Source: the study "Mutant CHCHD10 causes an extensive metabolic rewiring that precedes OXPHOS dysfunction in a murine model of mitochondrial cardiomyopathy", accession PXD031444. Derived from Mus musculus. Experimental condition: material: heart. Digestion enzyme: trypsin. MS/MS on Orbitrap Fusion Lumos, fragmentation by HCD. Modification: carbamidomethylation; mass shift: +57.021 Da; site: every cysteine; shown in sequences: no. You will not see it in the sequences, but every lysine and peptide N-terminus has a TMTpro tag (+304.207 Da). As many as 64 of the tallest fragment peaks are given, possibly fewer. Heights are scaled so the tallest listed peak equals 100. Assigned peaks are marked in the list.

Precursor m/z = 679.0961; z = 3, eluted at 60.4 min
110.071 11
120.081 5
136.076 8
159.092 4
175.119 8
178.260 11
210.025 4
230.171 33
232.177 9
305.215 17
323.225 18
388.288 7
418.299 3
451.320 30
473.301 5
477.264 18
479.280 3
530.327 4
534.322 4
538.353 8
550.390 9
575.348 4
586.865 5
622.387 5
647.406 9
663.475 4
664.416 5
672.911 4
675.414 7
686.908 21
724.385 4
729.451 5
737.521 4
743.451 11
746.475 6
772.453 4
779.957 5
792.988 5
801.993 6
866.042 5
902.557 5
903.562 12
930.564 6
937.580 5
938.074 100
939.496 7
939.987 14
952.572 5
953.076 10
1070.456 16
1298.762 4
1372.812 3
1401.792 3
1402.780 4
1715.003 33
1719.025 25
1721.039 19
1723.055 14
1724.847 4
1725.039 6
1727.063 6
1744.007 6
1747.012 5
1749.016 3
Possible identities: no peptide assigned